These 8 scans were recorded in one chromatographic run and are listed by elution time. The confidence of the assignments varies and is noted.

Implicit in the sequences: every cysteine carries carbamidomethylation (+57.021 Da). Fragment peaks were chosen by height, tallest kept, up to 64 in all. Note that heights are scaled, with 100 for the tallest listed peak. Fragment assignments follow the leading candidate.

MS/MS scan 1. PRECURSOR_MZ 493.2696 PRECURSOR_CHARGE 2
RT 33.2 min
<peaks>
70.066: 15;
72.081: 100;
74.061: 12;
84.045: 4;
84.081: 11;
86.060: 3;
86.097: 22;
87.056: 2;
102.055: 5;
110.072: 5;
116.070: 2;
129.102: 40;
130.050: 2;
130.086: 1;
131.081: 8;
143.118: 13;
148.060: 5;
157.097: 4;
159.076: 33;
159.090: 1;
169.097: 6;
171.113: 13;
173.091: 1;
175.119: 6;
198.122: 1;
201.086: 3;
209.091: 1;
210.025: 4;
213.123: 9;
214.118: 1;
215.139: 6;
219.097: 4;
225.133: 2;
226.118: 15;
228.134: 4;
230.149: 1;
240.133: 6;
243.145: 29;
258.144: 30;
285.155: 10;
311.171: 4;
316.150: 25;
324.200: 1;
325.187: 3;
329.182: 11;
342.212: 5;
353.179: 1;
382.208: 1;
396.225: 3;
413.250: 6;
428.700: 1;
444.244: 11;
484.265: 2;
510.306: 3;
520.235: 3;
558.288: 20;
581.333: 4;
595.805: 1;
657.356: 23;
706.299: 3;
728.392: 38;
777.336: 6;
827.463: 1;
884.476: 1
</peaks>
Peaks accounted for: 148.060 -> y1+; 219.097 -> y2+; 316.150 -> y3+; 444.244 -> y4+; 558.288 -> y5+; 657.356 -> y6+; 728.392 -> y7+; 827.463 -> y8+; 884.476 -> y9+; 159.076 -> b2+; 258.144 -> b3+; 329.182 -> b4+; 130.050 -> y1-H2O+; 201.086 -> y2-H2O+; 240.133 -> b3-H2O+; 311.171 -> b4-H2O+; 74.061 -> a1+; 131.081 -> a2+; 230.149 -> a3+; 484.265 -> precursor-H2O++; 129.102 -> int GV-CO; 143.118 -> int VA-CO; 157.097 -> int GV; 169.097 -> int PA; 171.113 -> int VA; 214.118 -> int VN; 228.134 -> int GVA; 243.145 -> int NK; 285.155 -> int AVN; 342.212 -> int VNK; 413.250 -> int AVNK; 70.066 -> imm(P); 72.081 -> imm(V); 84.045 -> imm(E-H2O); 84.081 -> imm(K-NH3); 87.056 -> imm(N); 102.055 -> imm(E)
Possible sequences:
1) TGVAVNKPAE: near certain
Share of listed intensity explained: 82%
From protein: Filamin-A (FLNA, P21333)
Order not shown by the fragments: none

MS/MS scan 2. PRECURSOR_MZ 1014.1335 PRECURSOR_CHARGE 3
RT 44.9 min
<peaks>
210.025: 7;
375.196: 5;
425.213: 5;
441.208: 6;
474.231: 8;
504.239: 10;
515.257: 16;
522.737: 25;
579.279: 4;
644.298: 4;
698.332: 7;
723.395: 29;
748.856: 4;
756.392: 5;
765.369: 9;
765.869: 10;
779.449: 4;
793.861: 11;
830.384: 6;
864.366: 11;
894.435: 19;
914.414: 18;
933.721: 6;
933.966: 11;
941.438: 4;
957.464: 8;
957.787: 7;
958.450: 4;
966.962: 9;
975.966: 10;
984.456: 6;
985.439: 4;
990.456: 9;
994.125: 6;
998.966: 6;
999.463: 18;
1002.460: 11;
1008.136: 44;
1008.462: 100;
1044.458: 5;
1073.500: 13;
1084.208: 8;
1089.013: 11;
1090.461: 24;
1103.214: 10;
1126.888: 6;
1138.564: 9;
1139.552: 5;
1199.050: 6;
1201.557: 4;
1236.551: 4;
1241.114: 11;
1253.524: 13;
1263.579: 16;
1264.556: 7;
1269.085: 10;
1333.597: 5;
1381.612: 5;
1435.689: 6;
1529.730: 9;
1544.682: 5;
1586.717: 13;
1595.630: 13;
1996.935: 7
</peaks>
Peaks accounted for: 375.196 -> y3+; 504.239 -> y4+; 864.366 -> y8+; 1090.461 -> y10+; 1253.524 -> y11+; 1381.612 -> y12+; 1544.682 -> y13+; 1996.935 -> y17+; 998.966 -> y17++; 1199.050 -> y20++; 1263.579 -> y21++; 515.257 -> b5+; 644.298 -> b6+; 1044.458 -> b9+; 522.737 -> b9++; 579.279 -> b10++; 698.332 -> b12++; 748.856 -> b13++; 830.384 -> b14++; 894.435 -> b15++; 975.966 -> b16++; 1089.013 -> b18++; 1269.085 -> b22++; 1333.597 -> b23++; 990.456 -> y17-NH3++; 966.962 -> b16-H2O++; 1008.136 -> precursor-H2O+++; 1008.462 -> precursor-NH3+++
Possible sequences:
1) SVGRDEREDITHTYKYPEGSSEEREA: very likely
Share of listed intensity explained: 56%
From protein: Protein-glutamine gamma-glutamyltransferase 2 (TGM2, P21980)
Order not shown by the fragments: S1-D5, R7-D9, T11-H12, P17-E18, G19-E22, R24-A26

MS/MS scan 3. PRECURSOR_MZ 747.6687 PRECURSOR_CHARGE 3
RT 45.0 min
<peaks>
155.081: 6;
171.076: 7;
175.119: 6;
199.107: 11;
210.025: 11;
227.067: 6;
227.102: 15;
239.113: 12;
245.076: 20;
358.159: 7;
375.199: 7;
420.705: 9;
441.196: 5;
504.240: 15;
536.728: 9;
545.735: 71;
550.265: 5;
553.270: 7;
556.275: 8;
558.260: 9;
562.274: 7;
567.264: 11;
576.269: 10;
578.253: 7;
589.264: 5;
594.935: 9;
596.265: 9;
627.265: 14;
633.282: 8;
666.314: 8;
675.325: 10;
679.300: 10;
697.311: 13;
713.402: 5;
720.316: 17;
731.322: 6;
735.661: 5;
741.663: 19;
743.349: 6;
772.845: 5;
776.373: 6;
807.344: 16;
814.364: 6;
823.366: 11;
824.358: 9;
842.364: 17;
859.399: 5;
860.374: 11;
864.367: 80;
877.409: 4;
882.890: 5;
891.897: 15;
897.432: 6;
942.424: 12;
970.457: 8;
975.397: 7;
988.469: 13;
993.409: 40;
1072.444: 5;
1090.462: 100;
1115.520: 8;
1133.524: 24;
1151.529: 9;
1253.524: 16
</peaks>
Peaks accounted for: 375.199 -> y3+; 504.240 -> y4+; 633.282 -> y5+; 720.316 -> y6+; 807.344 -> y7+; 864.367 -> y8+; 993.409 -> y9+; 1090.462 -> y10+; 545.735 -> y10++; 1253.524 -> y11+; 627.265 -> y11++; 772.845 -> y13++; 823.366 -> y14++; 891.897 -> y15++; 942.424 -> y16++; 666.314 -> y17+++; 245.076 -> b2+; 358.159 -> b3+; 596.265 -> b5+; 697.311 -> b6+; 860.374 -> b7+; 988.469 -> b8+; 1151.529 -> b9+; 576.269 -> b9++; 975.397 -> y9-H2O+; 1072.444 -> y10-H2O+; 536.728 -> y10-H2O++; 814.364 -> y14-H2O++; 882.890 -> y15-H2O++; 227.067 -> b2-H2O+; 441.196 -> b4-H2O+; 578.253 -> b5-H2O+; 679.300 -> b6-H2O+; 842.364 -> b7-H2O+; 970.457 -> b8-H2O+; 1133.524 -> b9-H2O+; 567.264 -> b9-H2O++; 741.663 -> precursor-H2O+++; 199.107 -> int PE-CO; 227.102 -> int PE; 239.113 -> int TH; 556.275 -> int TYKY
Possible sequences:
1) EDITHTYKYPEGSSEEREA: near certain
Share of listed intensity explained: 83%
From protein: Protein-glutamine gamma-glutamyltransferase 2 (TGM2, P21980)
Order not shown by the fragments: E1-D2, R17-A19

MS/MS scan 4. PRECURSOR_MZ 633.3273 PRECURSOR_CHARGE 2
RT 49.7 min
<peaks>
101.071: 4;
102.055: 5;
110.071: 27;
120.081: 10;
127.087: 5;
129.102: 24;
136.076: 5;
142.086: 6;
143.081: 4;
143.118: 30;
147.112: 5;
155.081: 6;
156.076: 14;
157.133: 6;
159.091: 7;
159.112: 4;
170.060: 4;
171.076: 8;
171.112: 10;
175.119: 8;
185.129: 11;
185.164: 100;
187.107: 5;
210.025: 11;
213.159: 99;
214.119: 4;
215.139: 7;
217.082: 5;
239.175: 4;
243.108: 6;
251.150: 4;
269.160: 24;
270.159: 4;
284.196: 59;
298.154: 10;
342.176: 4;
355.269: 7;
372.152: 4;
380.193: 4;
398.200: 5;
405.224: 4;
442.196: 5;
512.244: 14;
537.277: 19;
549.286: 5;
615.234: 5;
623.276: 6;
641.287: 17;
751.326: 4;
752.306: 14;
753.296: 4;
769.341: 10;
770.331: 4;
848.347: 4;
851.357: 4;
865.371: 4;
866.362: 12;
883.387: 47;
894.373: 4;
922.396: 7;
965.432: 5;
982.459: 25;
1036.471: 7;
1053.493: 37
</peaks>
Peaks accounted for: 269.160 -> y2+; 398.200 -> y3+; 512.244 -> y4+; 641.287 -> y5+; 769.341 -> y6+; 883.387 -> y7+; 442.196 -> y7++; 982.459 -> y8+; 1053.493 -> y9+; 213.159 -> b2+; 284.196 -> b3+; 251.150 -> y2-H2O+; 380.193 -> y3-H2O+; 623.276 -> y5-H2O+; 865.371 -> y7-H2O+; 866.362 -> y7-NH3+; 965.432 -> y8-NH3+; 1036.471 -> y9-NH3+; 185.164 -> a2+; 143.118 -> int AV-CO; 157.133 -> int LA-CO; 171.112 -> int AV; 185.129 -> int LA; 214.119 -> int VN; 243.108 -> int NQ; 342.176 -> int VNQ; 372.152 -> int NQE; 101.071 -> imm(Q); 102.055 -> imm(E); 110.071 -> imm(H)
Possible sequences:
1) VLAVNQENEHL: near certain
Share of listed intensity explained: 71%
From protein: Alpha-actinin-4 (ACTN4, O43707)
Order not shown by the fragments: V1-L2, H10-L11

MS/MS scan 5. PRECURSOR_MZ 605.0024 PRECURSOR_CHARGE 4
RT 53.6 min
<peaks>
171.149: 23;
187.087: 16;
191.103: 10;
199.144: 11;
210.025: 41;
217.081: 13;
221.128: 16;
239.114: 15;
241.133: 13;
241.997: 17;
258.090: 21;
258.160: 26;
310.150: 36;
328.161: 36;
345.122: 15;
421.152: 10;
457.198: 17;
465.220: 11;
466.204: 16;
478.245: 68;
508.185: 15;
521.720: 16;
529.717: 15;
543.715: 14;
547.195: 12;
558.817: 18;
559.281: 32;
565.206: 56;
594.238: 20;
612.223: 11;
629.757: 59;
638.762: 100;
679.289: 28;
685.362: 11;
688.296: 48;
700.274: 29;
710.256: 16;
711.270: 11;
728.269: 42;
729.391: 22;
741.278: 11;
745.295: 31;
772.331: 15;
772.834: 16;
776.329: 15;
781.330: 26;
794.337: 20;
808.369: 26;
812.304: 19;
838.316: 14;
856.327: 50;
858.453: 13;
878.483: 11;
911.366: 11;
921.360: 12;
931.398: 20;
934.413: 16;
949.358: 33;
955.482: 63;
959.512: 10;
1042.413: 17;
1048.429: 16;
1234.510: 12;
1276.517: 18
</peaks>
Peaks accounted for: 191.103 -> y2+; 328.161 -> y3+; 465.220 -> y4+; 794.337 -> y7+; 931.398 -> y8+; 466.204 -> y8++; 1276.517 -> y11+; 638.762 -> y11++; 688.296 -> y12++; 781.330 -> y13++; 345.122 -> b3+; 508.185 -> b4+; 565.206 -> b5+; 728.269 -> b6+; 856.327 -> b7+; 1042.413 -> b8+; 310.150 -> y3-H2O+; 776.329 -> y7-H2O+; 457.198 -> y8-H2O++; 521.720 -> y9-H2O++; 629.757 -> y11-H2O++; 679.289 -> y12-H2O++; 772.331 -> y13-H2O++; 547.195 -> b5-H2O+; 710.256 -> b6-H2O+; 838.316 -> b7-H2O+; 700.274 -> a6+; 217.081 -> int SE; 239.114 -> int HT; 258.090 -> int PC; 421.152 -> int PCY; 772.834 -> y13-H2O++ isotope
Possible sequences:
1) SPCYGYQWVSEEHEEAHHTA: near certain
Share of listed intensity explained: 55%
From protein: Alpha-2-macroglobulin (A2M, P01023)
Order not shown by the fragments: S1-C3, S10-E12, E14-A16, T19-A20

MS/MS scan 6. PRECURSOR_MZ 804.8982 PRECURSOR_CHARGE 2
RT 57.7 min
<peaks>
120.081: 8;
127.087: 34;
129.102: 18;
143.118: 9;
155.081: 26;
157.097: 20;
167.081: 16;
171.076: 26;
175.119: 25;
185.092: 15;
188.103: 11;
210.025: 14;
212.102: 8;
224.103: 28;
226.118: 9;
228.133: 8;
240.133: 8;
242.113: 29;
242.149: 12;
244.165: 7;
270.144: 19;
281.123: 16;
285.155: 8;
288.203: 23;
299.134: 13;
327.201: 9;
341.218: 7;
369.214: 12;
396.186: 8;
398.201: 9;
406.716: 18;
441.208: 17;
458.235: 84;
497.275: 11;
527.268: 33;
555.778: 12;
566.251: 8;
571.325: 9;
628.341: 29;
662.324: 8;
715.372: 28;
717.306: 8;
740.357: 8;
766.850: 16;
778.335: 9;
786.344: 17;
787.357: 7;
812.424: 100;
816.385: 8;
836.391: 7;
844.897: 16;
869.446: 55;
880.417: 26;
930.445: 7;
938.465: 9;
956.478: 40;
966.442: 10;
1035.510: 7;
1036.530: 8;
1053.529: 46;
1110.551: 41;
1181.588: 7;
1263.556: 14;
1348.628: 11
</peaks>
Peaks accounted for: 175.119 -> y1+; 458.235 -> y4+; 571.325 -> y5+; 628.341 -> y6+; 715.372 -> y7+; 812.424 -> y8+; 869.446 -> y9+; 956.478 -> y10+; 1053.529 -> y11+; 527.268 -> y11++; 1110.551 -> y12+; 555.778 -> y12++; 1181.588 -> y13+; 171.076 -> b2+; 270.144 -> b3+; 740.357 -> b9+; 441.208 -> y4-NH3+; 938.465 -> y10-H2O+; 242.149 -> a3+; 127.087 -> int GP-CO; 129.102 -> int VG-CO; 155.081 -> int GP; 157.097 -> int VG; 167.081 -> int PS-H2O; 185.092 -> int PS; 224.103 -> int GPS-H2O; 226.118 -> int AGP; 228.133 -> int AVG; 242.113 -> int GPS; 299.134 -> int GPSG
Possible sequences:
1) (ac)-GAVGTAGPSGPSGLPGER: very likely
Share of listed intensity explained: 69%
From protein: Collagen alpha-2(I) chain (COL1A2, P08123)
Order not shown by the fragments: G1-A2, G4-T5, P15-E17

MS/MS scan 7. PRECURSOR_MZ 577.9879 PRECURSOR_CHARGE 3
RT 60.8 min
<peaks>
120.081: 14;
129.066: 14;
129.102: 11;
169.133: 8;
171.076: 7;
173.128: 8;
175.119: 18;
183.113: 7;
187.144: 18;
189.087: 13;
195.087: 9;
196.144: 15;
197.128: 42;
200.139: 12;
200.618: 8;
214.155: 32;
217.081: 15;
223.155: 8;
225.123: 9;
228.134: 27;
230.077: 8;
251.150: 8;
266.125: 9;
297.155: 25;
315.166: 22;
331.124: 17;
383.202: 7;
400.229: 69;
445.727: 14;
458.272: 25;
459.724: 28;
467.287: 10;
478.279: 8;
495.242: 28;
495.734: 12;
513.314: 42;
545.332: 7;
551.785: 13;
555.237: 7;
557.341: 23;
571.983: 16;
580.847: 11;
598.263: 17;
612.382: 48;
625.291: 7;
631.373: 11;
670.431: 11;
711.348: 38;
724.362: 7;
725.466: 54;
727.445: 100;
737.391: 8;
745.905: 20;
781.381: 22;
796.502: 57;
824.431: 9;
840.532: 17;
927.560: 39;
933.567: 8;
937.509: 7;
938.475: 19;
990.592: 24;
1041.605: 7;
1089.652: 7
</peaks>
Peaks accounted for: 175.119 -> y1+; 400.229 -> y4+; 200.618 -> y4++; 513.314 -> y5+; 612.382 -> y6+; 725.466 -> y7+; 796.502 -> y8+; 933.567 -> y9+; 467.287 -> y9++; 990.592 -> y10+; 1089.652 -> y11+; 545.332 -> y11++; 580.847 -> y12++; 631.373 -> y13++; 745.905 -> y15++; 383.202 -> y4-NH3+; 737.391 -> y15-NH3++; 225.123 -> b2-NH3+; 555.237 -> b5-NH3+; 625.291 -> b6-H2O+; 724.362 -> b7-H2O+; 781.381 -> b8-H2O+; 459.724 -> b9-H2O++; 495.242 -> b10-H2O++; 495.734 -> b10-NH3++; 551.785 -> b11-H2O++; 214.155 -> a2+; 571.983 -> precursor-H2O+++; 129.066 -> int AG; 195.087 -> int GH; 228.134 -> int AVG; 230.077 -> int N(deam)N; 266.125 -> int GHA; 331.124 -> int N(deam)NT
Possible sequences:
1) QIN(deam)NTAVGHALVLPAGR: toss-up
2) QINN(deam)TAVGHALVLPAGR: toss-up
From protein: Collagen alpha-3(VI) chain (COL6A3, P12111)

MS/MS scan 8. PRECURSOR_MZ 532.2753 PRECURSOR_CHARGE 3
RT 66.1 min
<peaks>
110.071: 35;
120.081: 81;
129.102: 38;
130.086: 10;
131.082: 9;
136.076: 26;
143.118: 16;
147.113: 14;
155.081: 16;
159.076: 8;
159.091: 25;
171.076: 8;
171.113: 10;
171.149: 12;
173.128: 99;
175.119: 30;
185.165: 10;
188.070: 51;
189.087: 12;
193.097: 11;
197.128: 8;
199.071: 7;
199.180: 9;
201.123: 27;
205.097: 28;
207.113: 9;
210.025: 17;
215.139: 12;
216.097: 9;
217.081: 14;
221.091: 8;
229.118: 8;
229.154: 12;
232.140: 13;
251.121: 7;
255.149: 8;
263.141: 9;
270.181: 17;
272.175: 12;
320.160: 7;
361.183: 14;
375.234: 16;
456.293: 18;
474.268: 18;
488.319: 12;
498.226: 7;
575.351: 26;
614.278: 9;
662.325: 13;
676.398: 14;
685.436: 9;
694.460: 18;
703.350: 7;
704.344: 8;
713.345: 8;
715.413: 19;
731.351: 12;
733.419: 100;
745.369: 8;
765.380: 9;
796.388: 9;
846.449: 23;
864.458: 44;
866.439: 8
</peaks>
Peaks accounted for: 175.119 -> y1+; 375.234 -> y3+; 488.319 -> y4+; 575.351 -> y5+; 676.398 -> y6+; 733.419 -> y7+; 864.458 -> y8+; 201.123 -> b2+; 731.351 -> b7+; 715.413 -> y7-H2O+; 846.449 -> y8-H2O+; 614.278 -> b6-H2O+; 713.345 -> b7-H2O+; 173.128 -> a2+
Possible sequences:
1) SINTTN(deam)VMGTSLTVR: toss-up
2) SIN(deam)TTNVMGTSLTVR: toss-up
From protein: Alpha-2-macroglobulin (A2M, P01023)

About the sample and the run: The sample was obtained from Homo sapiens. Sample conditions: material: lung tissue; clinical group: adjacent non-malignant lung tissue; method: nanoLC-MS/MS, Q Exactive Plus, data-dependent, label-free. Dissociation method: HCD.